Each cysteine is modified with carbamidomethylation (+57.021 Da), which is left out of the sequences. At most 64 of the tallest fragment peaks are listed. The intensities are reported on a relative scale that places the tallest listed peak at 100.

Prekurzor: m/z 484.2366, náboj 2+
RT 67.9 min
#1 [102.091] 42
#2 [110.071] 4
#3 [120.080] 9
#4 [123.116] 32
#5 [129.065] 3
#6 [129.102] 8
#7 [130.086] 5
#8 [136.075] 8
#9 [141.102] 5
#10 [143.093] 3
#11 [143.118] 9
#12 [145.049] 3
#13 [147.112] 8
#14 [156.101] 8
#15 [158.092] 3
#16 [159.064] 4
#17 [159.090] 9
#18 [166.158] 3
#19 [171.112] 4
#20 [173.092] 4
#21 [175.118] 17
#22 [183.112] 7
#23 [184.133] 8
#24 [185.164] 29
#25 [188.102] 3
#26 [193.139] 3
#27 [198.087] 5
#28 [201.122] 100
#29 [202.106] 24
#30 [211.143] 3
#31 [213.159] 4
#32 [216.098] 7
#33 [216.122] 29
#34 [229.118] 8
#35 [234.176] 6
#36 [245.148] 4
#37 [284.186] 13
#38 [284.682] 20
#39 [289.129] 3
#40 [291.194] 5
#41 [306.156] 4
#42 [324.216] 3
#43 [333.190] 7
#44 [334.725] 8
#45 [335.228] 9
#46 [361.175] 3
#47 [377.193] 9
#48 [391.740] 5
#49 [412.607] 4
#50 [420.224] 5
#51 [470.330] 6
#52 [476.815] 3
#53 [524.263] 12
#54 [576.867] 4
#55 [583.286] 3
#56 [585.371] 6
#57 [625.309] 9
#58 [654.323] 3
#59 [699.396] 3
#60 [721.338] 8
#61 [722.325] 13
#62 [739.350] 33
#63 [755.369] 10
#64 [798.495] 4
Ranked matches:
  DINTFAMR (very strong)
Modified residues: none
Molecular formula: C41H66N12O13S
Calculated mass: 966.4593 Da
Mass error: -0.7 ppm
Cleavages seen: 6 of 7
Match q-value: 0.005
Source protein: Nucleolar protein 56 (DASC09_020880, A0AAV5QJ14)
Residues: 186-193
Order not shown by the fragments: D1-I2
Labelled peaks:
#1 [102.091] 42 unknown
#2 [110.071] 4 unknown
#3 [120.080] 9 Imm-F
#4 [123.116] 32 unknown
#5 [129.065] 3 unknown
#6 [129.102] 8 unknown
#7 [130.086] 5 unknown
#8 [136.075] 8 unknown
#9 [141.102] 5 unknown
#10 [143.093] 3 unknown
#11 [143.118] 9 unknown
#12 [145.049] 3 unknown
#13 [147.112] 8 unknown
#14 [156.101] 8 unknown
#15 [158.092] 3 y1-NH3
#16 [159.064] 4 unknown
#17 [159.090] 9 unknown
#18 [166.158] 3 unknown
#19 [171.112] 4 unknown
#20 [173.092] 4 unknown
#21 [175.118] 17 y1
#22 [183.112] 7 unknown
#23 [184.133] 8 unknown
#24 [185.164] 29 unknown
#25 [188.102] 3 unknown
#26 [193.139] 3 unknown
#27 [198.087] 5 unknown
#28 [201.122] 100 a2
#29 [202.106] 24 unknown
#30 [211.143] 3 unknown
#31 [213.159] 4 unknown
#32 [216.098] 7 unknown
#33 [216.122] 29 unknown
#34 [229.118] 8 b2
#35 [234.176] 6 unknown
#36 [245.148] 4 unknown
#37 [284.186] 13 unknown
#38 [284.682] 20 unknown
#39 [289.129] 3 y2-NH3
#40 [291.194] 5 unknown
#41 [306.156] 4 y2
#42 [324.216] 3 unknown
#43 [333.190] 7 unknown
#44 [334.725] 8 unknown
#45 [335.228] 9 unknown
#46 [361.175] 3 y6-H2O++
#47 [377.193] 9 y3
#48 [391.740] 5 unknown
#49 [412.607] 4 unknown
#50 [420.224] 5 unknown
#51 [470.330] 6 unknown
#52 [476.815] 3 unknown
#53 [524.263] 12 y4
#54 [576.867] 4 unknown
#55 [583.286] 3 unknown
#56 [585.371] 6 unknown
#57 [625.309] 9 y5
#58 [654.323] 3 unknown
#59 [699.396] 3 unknown
#60 [721.338] 8 y6-H2O
#61 [722.325] 13 y6-NH3
#62 [739.350] 33 y6
#63 [755.369] 10 unknown
#64 [798.495] 4 unknown

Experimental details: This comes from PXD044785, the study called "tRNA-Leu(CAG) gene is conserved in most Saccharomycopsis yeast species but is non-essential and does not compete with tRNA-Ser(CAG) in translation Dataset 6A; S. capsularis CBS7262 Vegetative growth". The sample was sourced from Saccharomycopsis capsularis. Cells scraped from YPD agar; Preomics iST lysis, LysC/trypsin digestion, optional iST column fractionation; C18 nanoLC (60 min for fractions, 180 min for whole lysate) on Q Exactive, DDA top-12 HCD. Sample conditions: strain: CBS7262; material: cells; time: vegetative growth, 3 days; medium: YPD agar. Digested with trypsin. Fragmentation by HCD; spectra measured on Q Exactive.